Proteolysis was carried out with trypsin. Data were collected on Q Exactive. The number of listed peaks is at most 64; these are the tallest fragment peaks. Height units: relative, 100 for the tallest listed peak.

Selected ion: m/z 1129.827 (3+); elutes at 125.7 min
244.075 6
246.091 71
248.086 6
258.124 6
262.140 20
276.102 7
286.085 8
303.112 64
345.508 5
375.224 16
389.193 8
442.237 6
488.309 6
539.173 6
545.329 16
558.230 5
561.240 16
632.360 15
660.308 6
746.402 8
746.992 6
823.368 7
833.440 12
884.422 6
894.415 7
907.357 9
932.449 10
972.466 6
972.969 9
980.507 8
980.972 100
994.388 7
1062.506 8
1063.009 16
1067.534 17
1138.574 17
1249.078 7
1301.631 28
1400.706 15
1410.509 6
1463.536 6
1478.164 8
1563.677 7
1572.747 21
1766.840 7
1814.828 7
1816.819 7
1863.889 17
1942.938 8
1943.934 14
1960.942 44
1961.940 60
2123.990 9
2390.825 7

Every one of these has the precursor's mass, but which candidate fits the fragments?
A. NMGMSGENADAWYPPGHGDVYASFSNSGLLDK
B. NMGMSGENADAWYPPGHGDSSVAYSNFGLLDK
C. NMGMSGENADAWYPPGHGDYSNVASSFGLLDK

A

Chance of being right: 0.99
Fragment ions: y2+ 262.140, y3+ 375.224, y4+ 488.309, y5+ 545.329, y6+ 632.360, y7+ 746.402, y8+ 833.440, y9+ 980.507, y10+ 1067.534, y11+ 1138.574, y12+ 1301.631, y13+ 1400.706, y15+ 1572.747, y17+ 1766.840, y18+ 1863.889, y18++ 932.449, y19+ 1960.942, y19++ 980.972, y20+ 2123.990, y20++ 1062.506, b2+ 246.091, b3+ 303.112, b19++ 994.388, b30++ 1563.677, y19-H2O+ 1942.938, y19-NH3+ 1943.934, y19-NH3++ 972.466, b3-NH3+ 286.085, b13-NH3+ 1410.509, int. AW 258.124, int. GMS 276.102, int. PPGH 389.193, int. PPGHGD 561.240, y19-NH3++ iso1 972.969, y20++ iso1 1063.009, y19+ iso1 1961.940